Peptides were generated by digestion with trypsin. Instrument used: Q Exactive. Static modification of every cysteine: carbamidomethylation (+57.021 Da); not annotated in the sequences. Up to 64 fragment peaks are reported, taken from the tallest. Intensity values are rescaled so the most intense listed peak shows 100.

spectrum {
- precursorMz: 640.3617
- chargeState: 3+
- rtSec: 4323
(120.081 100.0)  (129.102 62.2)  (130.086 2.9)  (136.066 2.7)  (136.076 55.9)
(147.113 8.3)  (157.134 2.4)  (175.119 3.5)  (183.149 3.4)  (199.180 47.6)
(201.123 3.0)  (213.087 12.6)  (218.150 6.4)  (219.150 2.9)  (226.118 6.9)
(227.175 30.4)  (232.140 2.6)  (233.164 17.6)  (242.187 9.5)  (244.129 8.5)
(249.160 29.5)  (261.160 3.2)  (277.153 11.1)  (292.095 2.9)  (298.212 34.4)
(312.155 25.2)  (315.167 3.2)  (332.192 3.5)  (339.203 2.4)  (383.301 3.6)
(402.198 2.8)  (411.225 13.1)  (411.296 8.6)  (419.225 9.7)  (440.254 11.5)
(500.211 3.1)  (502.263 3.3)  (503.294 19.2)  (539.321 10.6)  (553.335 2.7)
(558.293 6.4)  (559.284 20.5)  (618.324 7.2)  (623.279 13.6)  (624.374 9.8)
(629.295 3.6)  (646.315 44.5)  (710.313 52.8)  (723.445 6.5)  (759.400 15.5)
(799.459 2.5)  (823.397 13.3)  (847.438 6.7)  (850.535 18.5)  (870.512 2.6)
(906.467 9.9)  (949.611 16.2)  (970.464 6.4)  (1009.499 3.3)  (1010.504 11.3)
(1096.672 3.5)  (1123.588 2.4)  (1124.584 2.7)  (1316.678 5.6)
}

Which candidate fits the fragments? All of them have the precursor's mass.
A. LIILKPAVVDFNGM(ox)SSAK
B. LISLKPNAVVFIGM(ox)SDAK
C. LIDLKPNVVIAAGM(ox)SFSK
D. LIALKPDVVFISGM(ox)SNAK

Option D. Ion types: b and y; matched: 4 for A, 3 for B, 2 for C and 14 for D.

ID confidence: firm
Marked peaks:
- imm. F, 120.081
- y1-18, 129.102
- y7, 710.313
- a2, 199.180
- y7-64, 646.315
- b3, 298.212
- b2, 227.175
- int(PDV), 312.155
- y6-64, 559.284
- b8, 850.535
- int(FI-28), 233.164
- b9, 949.611
- y8-64, 759.400
- y6, 623.279
- y8, 823.397
- int(PDVV), 411.225
- int(PD), 213.087
- y9-64, 906.467
- y4, 419.225
- int(LK), 242.187
- b4, 411.296
- y1, 147.113
- int(PDVVF), 558.293
- y2, 218.150
- y9, 970.464
- y13-64, 1316.678
- a4, 383.301
- y3, 332.192
- b10, 1096.672
- y5-64, 502.263
- y3-17, 315.167
- int(FI), 261.160
- y2-17, 201.123
- y1-17, 130.086
- int(SGM(ox)), 292.095
- y4-17, 402.198